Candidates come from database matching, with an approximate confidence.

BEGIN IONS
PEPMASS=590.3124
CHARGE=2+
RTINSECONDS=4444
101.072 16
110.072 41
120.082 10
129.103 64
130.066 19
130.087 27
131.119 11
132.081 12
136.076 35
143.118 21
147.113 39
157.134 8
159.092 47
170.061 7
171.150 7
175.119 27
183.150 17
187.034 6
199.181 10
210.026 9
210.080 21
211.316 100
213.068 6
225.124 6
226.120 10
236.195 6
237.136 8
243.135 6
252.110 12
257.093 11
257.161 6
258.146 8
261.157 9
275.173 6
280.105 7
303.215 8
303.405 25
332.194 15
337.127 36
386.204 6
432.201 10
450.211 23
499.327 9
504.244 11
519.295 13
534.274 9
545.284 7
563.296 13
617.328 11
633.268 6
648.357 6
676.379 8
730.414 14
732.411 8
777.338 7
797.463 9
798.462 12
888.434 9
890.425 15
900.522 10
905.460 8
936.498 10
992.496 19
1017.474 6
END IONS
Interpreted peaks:
129.103  y1-H2O+
110.072  imm H
147.113  y1+
337.127  b3+
130.087  y1-NH3+
450.211  b4+
332.194  y3+
730.414  y7+
519.295  y10++
563.296  b5+
252.110  a2+
504.244  y5+
617.328  y6+
432.201  b4-H2O+
900.522  y9+
261.157  y2+
676.379  b6+
280.105  b2+
545.284  b5-H2O+
Proposed sequence: (fo)-NHGIILGDANK (90%)
Modified residues: formylation on the N-terminus; Monoisotopic mass: 1178.6044 Da; Precursor error: +5.0 ppm; Share of listed intensity explained: 37%; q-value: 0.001; Residues whose order the peaks leave open: G7-D8

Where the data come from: The sample derives from Drosophila melanogaster. The peptides come from proteins digested with trypsin. Fragmentation | HCD.